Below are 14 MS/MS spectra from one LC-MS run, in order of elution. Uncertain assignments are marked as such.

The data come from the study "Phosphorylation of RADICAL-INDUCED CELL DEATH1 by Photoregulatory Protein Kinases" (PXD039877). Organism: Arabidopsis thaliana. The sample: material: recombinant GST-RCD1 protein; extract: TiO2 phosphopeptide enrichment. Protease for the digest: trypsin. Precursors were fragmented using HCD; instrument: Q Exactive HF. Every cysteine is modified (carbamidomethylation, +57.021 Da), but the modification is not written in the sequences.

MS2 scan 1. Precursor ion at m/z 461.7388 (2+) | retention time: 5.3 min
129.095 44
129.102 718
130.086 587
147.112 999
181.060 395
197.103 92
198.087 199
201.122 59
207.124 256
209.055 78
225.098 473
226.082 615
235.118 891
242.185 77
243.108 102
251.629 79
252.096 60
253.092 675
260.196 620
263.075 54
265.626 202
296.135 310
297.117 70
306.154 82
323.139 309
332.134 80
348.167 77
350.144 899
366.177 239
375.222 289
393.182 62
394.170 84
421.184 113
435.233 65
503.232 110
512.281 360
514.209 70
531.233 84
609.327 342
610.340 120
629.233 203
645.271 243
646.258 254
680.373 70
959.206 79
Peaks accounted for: y1 +K (147.112), y2 +I (260.196), y3 +D (375.222), y4 +H (512.281), y6 +AP (680.373), b2 +QN (243.108), y1-H2O (129.102), y1-NH3 (130.086), y2-H2O (242.185), b2-H2O (225.098), b2-NH3 (226.082), b3-H2O (296.135), b3-NH3 (297.117), b4-H2O (393.182), b4-NH3 (394.170), b5-NH3 (531.233), b5-H2O++ (265.626), b6-H2O (645.271), b6-NH3 (646.258), b6-H2O++ (323.139), internal PH-CO (207.124), internal PH (235.118), internal HD (253.092), internal APH (306.154), internal PHD (350.144), internal HDI (366.177), internal APHD (421.184)
Peptide: QNAPHDIK
Conf.: 99%
Other candidates: n/a
Theoretical neutral mass: 921.4668 Da; Mass error: -4.1 ppm; Explained intensity: 81%; Bonds covered: 5 of 7; Precursor neutral mass: 921.463 Da

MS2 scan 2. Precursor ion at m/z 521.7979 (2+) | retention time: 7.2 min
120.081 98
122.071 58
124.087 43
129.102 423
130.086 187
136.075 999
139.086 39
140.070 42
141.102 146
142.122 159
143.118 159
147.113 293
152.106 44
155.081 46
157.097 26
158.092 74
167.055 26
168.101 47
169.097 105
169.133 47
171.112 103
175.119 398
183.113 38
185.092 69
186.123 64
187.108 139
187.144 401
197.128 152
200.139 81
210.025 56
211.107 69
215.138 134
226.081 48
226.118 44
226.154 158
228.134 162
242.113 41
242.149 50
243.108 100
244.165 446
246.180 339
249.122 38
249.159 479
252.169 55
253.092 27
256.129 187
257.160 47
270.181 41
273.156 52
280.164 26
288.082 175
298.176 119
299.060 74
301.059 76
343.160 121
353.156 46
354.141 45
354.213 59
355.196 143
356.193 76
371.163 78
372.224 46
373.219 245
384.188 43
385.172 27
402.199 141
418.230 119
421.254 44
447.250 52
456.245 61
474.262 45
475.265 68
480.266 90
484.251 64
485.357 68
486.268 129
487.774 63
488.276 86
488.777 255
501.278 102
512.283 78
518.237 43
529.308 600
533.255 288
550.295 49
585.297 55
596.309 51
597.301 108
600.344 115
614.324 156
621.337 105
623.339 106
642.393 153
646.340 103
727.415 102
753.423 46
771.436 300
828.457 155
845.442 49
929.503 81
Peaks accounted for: y1 +K (147.113), y2 +P (244.165), y3 +Q (372.224), y4 +N (486.268), y5 +Q (614.324), y6 +L (727.415), y7 +T (828.457), y8 +T (929.503), b2 +IT (215.138), y1-H2O (129.102), y1-NH3 (130.086), y2-H2O (226.154), y3-H2O (354.213), y3-NH3 (355.196), y5-NH3 (597.301), y8-H2O++ (456.245), b2-H2O (197.128), b3-H2O (298.176), a2 (187.144), internal LQN (356.193), internal LQNQ (484.251)
Peptide: ITTLQNQPK
Conf.: 99%
Other candidates: n/a
Theoretical neutral mass: 1041.5819 Da; Mass error: -0.6 ppm; Explained intensity: 28%; Bonds covered: 8 of 8; Precursor neutral mass: 1041.581 Da

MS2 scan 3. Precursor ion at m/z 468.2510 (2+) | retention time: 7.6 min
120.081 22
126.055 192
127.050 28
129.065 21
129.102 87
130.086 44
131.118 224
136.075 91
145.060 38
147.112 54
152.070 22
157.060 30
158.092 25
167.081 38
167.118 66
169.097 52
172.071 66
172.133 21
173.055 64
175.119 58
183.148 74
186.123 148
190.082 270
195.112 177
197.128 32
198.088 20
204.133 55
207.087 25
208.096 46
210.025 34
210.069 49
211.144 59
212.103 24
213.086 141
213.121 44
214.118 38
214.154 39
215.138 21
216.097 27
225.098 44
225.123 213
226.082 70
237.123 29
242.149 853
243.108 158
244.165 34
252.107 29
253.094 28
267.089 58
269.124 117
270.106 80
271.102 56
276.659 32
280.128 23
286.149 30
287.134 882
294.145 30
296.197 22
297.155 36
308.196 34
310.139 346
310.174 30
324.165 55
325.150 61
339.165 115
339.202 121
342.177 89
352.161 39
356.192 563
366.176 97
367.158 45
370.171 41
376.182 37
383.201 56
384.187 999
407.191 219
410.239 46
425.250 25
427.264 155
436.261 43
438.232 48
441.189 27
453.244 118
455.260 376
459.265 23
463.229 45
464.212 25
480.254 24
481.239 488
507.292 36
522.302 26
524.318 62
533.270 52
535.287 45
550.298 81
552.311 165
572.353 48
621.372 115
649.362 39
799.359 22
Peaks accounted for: y2 +NG (190.082), y3 +P (287.134), y4 +P (384.187), y5 +P (481.239), b2 +LQ (242.149), b3 +N (356.192), b4 +V (455.260), b5 +P (552.311), b6 +P (649.362), y2-H2O (172.071), y2-NH3 (173.055), y3-H2O (269.124), y3-NH3 (270.106), y4-H2O (366.176), y4-NH3 (367.158), y5-NH3 (464.212), b2-NH3 (225.123), b3-NH3 (339.165), b4-NH3 (438.232), b5-NH3 (535.287), a2 (214.154), a4 (427.264), a5 (524.318), a6 (621.372), internal PP-CO (167.118), internal NV-CO (186.123), internal PP (195.112), internal VP (197.128), internal PN (212.103), internal NV (214.118), internal QN (243.108), internal QNV (342.177)
Peptide: LQNVPPPNG
Conf.: 99%
Other candidates: n/a
Theoretical neutral mass: 934.4872 Da; Mass error: +0.2 ppm; Explained intensity: 64%; Bonds covered: 6 of 8; Precursor neutral mass: 934.487 Da

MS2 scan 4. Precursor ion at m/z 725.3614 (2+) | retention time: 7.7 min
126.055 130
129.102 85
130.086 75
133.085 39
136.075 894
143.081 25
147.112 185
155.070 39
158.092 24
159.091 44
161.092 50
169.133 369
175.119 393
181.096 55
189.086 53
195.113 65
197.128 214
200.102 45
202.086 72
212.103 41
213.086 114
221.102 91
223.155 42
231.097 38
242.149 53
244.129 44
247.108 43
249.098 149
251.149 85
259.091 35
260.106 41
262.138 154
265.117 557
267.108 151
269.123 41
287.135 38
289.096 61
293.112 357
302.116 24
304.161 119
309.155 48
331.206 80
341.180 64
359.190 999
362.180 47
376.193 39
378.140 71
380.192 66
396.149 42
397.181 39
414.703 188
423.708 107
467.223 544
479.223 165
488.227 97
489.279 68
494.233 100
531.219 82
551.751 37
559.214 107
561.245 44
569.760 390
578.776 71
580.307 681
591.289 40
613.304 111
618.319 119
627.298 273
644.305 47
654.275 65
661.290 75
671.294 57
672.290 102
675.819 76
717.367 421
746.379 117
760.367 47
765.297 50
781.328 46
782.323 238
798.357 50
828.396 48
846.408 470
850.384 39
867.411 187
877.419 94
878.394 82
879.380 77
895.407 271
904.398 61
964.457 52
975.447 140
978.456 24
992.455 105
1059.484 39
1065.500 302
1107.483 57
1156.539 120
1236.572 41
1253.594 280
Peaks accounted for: y1 +K (147.112), y2 +D (262.138), y3 +P (359.190), y6 +CQI (760.367), y9 +NGQ (1059.484), y10 +P (1156.539), y10++ (578.776), y11 +P (1253.594), y11++ (627.298), y12++ +P (675.819), b2 +VP (197.128), b8 (850.384), b9 +Q (978.456), y1-H2O (129.102), y1-NH3 (130.086), y2-H2O (244.129), y3-H2O (341.180), y10-H2O++ (569.760), y11-NH3 (1236.572), a2 (169.133), internal PNG (269.123), internal PPN (309.155), internal PNGQ (397.181), internal PPNGQ (494.233), internal PPPNGQ (591.289)
Peptide: VPPPNGQCQIPDK
Conf.: 99%
Other candidates: n/a
Theoretical neutral mass: 1448.7082 Da; Mass error: +0.0 ppm; Explained intensity: 28%; Bonds covered: 10 of 12; Precursor neutral mass: 1448.708 Da

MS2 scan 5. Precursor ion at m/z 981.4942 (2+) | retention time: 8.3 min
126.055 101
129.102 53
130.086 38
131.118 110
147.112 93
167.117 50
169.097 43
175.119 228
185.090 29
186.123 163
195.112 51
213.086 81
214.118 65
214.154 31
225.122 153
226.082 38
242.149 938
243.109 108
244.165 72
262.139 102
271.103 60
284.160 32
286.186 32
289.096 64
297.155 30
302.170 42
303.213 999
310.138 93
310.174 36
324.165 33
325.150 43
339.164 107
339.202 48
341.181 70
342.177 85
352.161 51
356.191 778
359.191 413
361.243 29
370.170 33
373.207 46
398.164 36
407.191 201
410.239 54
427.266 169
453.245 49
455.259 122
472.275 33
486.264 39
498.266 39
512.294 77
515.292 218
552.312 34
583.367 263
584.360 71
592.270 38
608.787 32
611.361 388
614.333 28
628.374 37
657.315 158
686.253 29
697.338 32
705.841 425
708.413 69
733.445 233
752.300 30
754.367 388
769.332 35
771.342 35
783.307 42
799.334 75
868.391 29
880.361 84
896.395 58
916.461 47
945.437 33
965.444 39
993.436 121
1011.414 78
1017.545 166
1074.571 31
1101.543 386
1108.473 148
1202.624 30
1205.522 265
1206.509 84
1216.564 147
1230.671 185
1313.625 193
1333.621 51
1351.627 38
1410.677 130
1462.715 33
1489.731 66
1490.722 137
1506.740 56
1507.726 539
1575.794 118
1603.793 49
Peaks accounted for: y1 +R (175.119), y2 +K (303.213), y4 +PD (515.292), y5 +I (628.374), y7 +CQ (916.461), y9 +GQ (1101.543), y10 +N(+0.98) (1216.564), y10++ (608.787), y11 +P (1313.625), y11++ (657.315), y12 +P (1410.677), y12++ (705.841), y13 +P (1507.726), y13++ (754.367), b2 +LQ (242.149), b3 +N (356.191), b4 +V (455.259), b5 +P (552.312), y2-NH3 (286.186), y4-NH3 (498.266), b2-NH3 (225.122), b3-NH3 (339.164), a2 (214.154), a4 (427.266), internal PP-CO (167.117), internal PN(+0.98)-CO (185.090), internal NV-CO (186.123), internal PP (195.112), internal PN(+0.98) (213.086), internal NV (214.118), internal QN (243.109), internal QC (289.096), internal PPN(+0.98) (310.138), internal QIP (339.202), internal PDK (341.181), internal QNV (342.177), internal PN(+0.98)GQ (398.164), internal PPPN(+0.98) (407.191), internal PPPN(+0.98)GQ (592.270), internal PN(+0.98)GQCQ (686.253)
Peptide: LQNVPPPN(+0.98)GQCQIPDKR
Conf.: 99%
Other candidates: n/a
Theoretical neutral mass: 1960.9789 Da; Mass error: -2.6 ppm; Explained intensity: 60%; Bonds covered: 12 of 16; Precursor neutral mass: 1960.974 Da

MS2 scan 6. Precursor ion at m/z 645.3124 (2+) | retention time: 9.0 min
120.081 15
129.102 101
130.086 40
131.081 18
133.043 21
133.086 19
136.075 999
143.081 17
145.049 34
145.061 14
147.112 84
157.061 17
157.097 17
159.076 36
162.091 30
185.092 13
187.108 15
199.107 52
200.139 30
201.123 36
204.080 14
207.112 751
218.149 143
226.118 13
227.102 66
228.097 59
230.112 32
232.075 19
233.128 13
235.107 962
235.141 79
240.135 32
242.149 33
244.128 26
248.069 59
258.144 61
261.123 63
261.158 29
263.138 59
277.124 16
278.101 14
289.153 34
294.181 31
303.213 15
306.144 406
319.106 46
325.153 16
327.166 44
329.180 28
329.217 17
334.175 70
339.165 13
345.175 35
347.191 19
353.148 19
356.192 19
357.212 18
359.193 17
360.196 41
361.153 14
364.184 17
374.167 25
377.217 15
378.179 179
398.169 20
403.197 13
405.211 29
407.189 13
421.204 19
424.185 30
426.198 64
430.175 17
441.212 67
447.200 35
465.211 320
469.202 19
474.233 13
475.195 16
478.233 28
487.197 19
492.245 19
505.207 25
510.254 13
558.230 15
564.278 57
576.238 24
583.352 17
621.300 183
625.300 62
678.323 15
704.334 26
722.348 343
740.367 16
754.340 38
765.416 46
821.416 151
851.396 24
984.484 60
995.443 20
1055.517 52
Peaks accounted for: y1 +K (147.112), y2 +A (218.149), y3 +C (378.179), y4 +S (465.211), y5 +V (564.278), y6 +G (621.300), y7 +T (722.348), y8 +V (821.416), y9 +Y (984.484), y10 +A (1055.517), b2 +YA (235.107), b3 +A (306.144), b4 +Y (469.202), y1-H2O (129.102), y1-NH3 (130.086), y2-H2O (200.139), y2-NH3 (201.123), y3-NH3 (361.153), y4-H2O (447.200), y7-H2O (704.334), a2 (207.112), a4 (441.212), internal TG-CO (131.081), internal AA (143.081), internal GV (157.097), internal TG (159.076), internal VS (187.108), internal CA-CO (204.080), internal GVS-H2O (226.118), internal CA (232.075), internal YV-CO (235.141), internal VTG-H2O (240.135), internal GVS (244.128), internal SC (248.069), internal VTG (258.144), internal YV (263.138), internal SCA (319.106), internal AYV (334.175), internal TGVS (345.175), internal VTGV (357.212), internal YVT (364.184), internal AAYV (405.211), internal YVTG (421.204), imm(C(cam)) (133.043), imm(Y) (136.075)
Peptide: YAAYVTGVSCAK
Conf.: 99%
Other candidates: n/a
Theoretical neutral mass: 1288.6122 Da; Mass error: -1.5 ppm; Explained intensity: 80%; Bonds covered: 10 of 11; Precursor neutral mass: 1288.610 Da

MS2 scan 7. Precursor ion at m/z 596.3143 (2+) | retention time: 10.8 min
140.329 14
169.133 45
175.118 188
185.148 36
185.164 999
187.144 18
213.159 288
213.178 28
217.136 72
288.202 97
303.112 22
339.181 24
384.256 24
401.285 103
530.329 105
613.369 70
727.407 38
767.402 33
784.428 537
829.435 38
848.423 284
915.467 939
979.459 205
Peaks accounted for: y1 +R (175.118), y2 +L (288.202), y3 +L (401.285), y4 +E (530.329), y5++ +M(+15.99) (339.181), y7 +GN (848.423), y8 +M (979.459), b2 +VI (213.159), y3-NH3 (384.256), y6-CH4SO (727.407), y7-CH4SO (784.428), y8-CH4SO (915.467), a2 (185.164), internal MGN (303.112)
Peptide: VIMGNM(+15.99)ELLR
Conf.: 98%
Other candidates: n/a
Theoretical neutral mass: 1190.6152 Da; Mass error: -0.9 ppm; Explained intensity: 92%; Bonds covered: 7 of 9; Precursor neutral mass: 1190.614 Da

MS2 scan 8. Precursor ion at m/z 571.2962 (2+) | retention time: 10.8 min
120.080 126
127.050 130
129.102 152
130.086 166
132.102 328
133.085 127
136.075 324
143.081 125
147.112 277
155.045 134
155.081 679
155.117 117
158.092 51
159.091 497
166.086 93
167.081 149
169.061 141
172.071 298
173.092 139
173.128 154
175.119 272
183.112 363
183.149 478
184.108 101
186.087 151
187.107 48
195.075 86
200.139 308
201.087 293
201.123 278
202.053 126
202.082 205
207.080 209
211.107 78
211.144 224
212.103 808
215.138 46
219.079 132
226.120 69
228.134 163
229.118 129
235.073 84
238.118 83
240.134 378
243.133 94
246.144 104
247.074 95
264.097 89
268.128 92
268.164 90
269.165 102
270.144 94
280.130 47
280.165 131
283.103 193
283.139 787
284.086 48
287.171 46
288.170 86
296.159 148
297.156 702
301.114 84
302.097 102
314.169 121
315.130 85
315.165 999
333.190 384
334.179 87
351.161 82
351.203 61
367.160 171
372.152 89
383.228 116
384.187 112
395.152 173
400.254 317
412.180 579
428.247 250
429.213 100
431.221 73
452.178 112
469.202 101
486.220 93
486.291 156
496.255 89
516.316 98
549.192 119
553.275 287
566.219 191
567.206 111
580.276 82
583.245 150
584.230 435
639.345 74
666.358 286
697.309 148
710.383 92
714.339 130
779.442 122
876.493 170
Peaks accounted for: y1 +L (132.102), y2 +N (246.144), y7 (714.339), b2 +LS (201.123), b3 +N (315.165), b4 +L (428.247), b6 +PN (639.345), b7 +A (710.383), y2-H2O (228.134), y2-NH3 (229.118), y5-NH3 (486.220), y7-NH3 (697.309), b2-H2O (183.112), b3-H2O (297.156), a2 (173.128), a3 (287.171), a4 (400.254), internal EGN-H2O (283.103), internal PNA (283.139), internal EGN (301.114), internal NAE (315.130), internal NAEG (372.152), internal PNAE (412.180), internal PNAEG (469.202), internal PNAEGN (583.245)
Peptide: LSNLPNAEGNL
Conf.: 99%
Other candidates: n/a
Theoretical neutral mass: 1140.5775 Da; Mass error: +0.3 ppm; Explained intensity: 33%; Bonds covered: 7 of 10; Precursor neutral mass: 1140.578 Da

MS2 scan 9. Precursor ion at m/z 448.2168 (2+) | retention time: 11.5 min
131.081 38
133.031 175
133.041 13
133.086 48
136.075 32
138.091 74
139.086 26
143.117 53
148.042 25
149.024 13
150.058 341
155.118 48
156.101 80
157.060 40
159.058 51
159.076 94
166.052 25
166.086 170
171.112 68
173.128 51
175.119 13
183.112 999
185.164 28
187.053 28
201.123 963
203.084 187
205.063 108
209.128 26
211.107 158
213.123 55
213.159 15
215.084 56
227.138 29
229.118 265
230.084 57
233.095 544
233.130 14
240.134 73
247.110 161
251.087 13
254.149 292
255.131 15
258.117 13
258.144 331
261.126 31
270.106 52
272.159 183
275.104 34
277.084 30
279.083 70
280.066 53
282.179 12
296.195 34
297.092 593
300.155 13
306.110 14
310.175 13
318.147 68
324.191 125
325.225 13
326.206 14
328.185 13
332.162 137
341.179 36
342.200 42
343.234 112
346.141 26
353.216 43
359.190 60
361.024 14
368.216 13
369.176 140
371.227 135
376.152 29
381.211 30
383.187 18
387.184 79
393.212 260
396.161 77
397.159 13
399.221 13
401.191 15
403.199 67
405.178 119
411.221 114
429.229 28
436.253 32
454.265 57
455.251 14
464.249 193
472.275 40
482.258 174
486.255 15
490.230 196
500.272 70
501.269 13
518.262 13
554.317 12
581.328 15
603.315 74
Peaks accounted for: y1 +M (150.058), y2 +M(+15.99) (297.092), y3 +V (396.161), b2 +EV (229.118), b3 +L (342.200), b4 +S (429.229), b5 +A (500.272), y2-CH4SO (233.095), y2-H2O (279.083), y3-CH4SO (332.162), y4-CH4SO (403.199), y5-CH4SO (490.230), y6-CH4SO (603.315), b2-H2O (211.107), b3-H2O (324.191), b4-H2O (411.221), b5-H2O (482.258), b6-H2O (581.328), a2 (201.123), a5 (472.275), internal SAV-H2O (240.134), internal LSA-H2O (254.149), internal SAV (258.144), internal LSA (272.159), internal AVM(+15.99) (318.147), internal VLSA (371.227), internal SAVM(+15.99) (405.178)
Peptide: EVLSAVM(+15.99)M
Conf.: 95%
Other candidates: EVLSAVMM(+15.99) - 5%
The fragments leave the site open.
Theoretical neutral mass: 894.4191 Da; Mass error: -0.0 ppm; Explained intensity: 54%; Bonds covered: 6 of 7; Precursor neutral mass: 894.419 Da

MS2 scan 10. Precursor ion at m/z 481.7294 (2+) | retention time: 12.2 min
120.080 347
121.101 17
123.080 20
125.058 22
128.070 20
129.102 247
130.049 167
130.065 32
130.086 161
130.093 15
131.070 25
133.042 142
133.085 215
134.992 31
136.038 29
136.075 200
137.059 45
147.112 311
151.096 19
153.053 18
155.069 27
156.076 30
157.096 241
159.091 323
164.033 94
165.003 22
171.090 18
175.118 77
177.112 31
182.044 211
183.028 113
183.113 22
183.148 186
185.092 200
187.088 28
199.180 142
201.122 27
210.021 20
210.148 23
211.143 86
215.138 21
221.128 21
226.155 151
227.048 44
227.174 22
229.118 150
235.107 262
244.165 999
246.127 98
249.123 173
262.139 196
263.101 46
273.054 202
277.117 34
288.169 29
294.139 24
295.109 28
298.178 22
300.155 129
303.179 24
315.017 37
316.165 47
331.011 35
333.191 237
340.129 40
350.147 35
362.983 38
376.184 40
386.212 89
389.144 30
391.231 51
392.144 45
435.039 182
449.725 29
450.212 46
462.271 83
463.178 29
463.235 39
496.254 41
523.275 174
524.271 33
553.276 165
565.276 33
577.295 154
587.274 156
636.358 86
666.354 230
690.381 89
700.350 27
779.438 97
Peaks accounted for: y1 +R (175.118), y2 +Q (303.179), y3 +M(+15.99) (450.212), y4 +H (587.274), y4++ (294.139), y5 +L (700.350), b2 +DF (263.101), b3 +L (376.184), y3-CH4SO (386.212), y4-CH4SO (523.275), y4-CH4SO++ (262.139), y5-CH4SO (636.358), a2 (235.107), parent-CH4SO++ (449.725), imm(F) (120.080)
Peptide: DFLHM(+15.99)QR
Conf.: 65%
Other candidates: none of these - 35%
Precursor neutral mass: 961.444 Da

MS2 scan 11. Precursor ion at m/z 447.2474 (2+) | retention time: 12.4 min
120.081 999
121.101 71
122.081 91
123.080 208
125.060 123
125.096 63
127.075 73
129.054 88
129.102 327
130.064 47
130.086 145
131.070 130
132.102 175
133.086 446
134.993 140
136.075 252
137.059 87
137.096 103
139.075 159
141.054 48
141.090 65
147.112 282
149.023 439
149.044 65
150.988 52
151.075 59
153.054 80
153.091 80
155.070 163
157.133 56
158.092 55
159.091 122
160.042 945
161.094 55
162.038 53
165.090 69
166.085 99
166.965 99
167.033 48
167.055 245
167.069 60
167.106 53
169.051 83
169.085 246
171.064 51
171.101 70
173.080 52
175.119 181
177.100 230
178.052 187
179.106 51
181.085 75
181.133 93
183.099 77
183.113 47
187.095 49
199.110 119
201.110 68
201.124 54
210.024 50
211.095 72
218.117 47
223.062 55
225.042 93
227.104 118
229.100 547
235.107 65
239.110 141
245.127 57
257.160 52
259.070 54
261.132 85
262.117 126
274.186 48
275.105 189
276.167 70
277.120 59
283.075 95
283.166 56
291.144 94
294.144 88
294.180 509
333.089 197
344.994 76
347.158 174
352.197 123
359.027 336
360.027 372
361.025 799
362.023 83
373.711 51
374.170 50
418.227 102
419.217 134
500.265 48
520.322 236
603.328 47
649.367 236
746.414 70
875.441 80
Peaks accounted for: y1 +R (175.119), y2 +V (274.186), y4 +FV (520.322), y5 +E (649.367), y6 +P (746.414), y6++ (373.711), b2 +FP (245.127), b3 +E (374.170), y1-NH3 (158.092), y2-NH3 (257.160), imm(F) (120.081)
Peptide: FPEFVVR
Conf.: 40%
Other candidates: none of these - 60%
Precursor neutral mass: 892.480 Da

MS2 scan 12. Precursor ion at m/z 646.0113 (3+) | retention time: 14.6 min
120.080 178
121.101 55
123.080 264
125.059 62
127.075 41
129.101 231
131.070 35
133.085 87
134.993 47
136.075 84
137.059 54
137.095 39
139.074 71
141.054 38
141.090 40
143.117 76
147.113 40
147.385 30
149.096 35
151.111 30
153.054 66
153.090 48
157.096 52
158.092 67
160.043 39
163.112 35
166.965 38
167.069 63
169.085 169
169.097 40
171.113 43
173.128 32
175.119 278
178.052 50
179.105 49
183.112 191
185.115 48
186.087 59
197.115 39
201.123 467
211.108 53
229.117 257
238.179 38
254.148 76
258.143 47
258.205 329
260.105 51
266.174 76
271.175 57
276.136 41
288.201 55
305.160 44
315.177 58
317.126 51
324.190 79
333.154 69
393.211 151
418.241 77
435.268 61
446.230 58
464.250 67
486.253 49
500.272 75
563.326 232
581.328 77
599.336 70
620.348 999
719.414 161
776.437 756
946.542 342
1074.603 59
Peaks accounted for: y1 +R (175.119), y2 +I (288.201), y3 +F (435.268), y5 +GA (563.326), y6 +G (620.348), y7 +V (719.414), y8 +G (776.437), y10 +GL (946.542), y11 +Q (1074.603), b2 +EV (229.117), b5 +LSA (500.272), b6 +V (599.336), y1-NH3 (158.092), y2-NH3 (271.175), y3-NH3 (418.241), b2-H2O (211.108), b3-H2O (324.190), b6-H2O (581.328), a2 (201.123), internal GV-CO (129.101), internal AV-CO (143.117), internal GV (157.096), internal AV (171.113), internal QG (186.087), internal SAV (258.143), internal MQ (260.105), internal MQG (317.126), internal GGAF (333.154), imm(F) (120.080)
Peptide: EVLSAVMMQGLGVGGAFIR as its M+1 isotope
Conf.: 99%
Other candidates: n/a
Theoretical neutral mass: 1934.0118 Da; Explained intensity: 63%; Bonds covered: 12 of 18; Precursor neutral mass: 1935.012 Da (M+1 peak)

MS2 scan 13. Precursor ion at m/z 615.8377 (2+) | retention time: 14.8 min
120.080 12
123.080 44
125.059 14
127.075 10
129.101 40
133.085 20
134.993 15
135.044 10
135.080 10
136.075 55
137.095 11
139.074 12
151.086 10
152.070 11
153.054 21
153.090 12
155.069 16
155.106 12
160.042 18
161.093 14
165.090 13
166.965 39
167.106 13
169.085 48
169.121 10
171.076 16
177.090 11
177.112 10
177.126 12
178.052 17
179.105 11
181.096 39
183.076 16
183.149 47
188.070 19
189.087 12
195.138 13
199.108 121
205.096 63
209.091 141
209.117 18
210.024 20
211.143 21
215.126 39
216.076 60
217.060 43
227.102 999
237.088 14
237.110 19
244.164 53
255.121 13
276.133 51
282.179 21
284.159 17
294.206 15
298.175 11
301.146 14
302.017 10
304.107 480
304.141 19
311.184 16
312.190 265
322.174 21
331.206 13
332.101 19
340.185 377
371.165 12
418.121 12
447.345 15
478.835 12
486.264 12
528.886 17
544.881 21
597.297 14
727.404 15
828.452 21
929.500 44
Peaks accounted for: y2 +PK (244.164), y4 +NQ (486.264), y6 +LQ (727.404), y7 +T (828.452), y8 +T (929.500), b2 +ST (189.087), y1-H2O (129.101), y5-NH3 (597.297), b2-H2O (171.076), b3-H2O (284.159), a2 (161.093)
Peptide: STITTLQNQPK
Conf.: 85%
Other candidates: none of these - 15%
Theoretical neutral mass: 1229.6616 Da; Mass error: -0.6 ppm; Explained intensity: 7%; Bonds covered: 6 of 10; Precursor neutral mass: 1229.661 Da

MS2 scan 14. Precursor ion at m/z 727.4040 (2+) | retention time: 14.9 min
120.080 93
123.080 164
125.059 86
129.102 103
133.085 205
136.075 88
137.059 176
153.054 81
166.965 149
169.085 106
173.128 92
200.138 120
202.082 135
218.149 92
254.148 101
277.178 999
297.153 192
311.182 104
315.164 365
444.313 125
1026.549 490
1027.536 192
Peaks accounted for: y2 +AK (218.149), y4 +LI (444.313), y10 (1026.549), b3 +LSN (315.164), y1-H2O (129.102), y2-H2O (200.138), b3-H2O (297.153), a2 (173.128)
Peptide: LSNLPNAEGNLIAK
Conf.: 90%
Other candidates: n/a
Theoretical neutral mass: 1452.7936 Da; Mass error: -0.1 ppm; Explained intensity: 37%; Bonds covered: 4 of 13; Precursor neutral mass: 1452.793 Da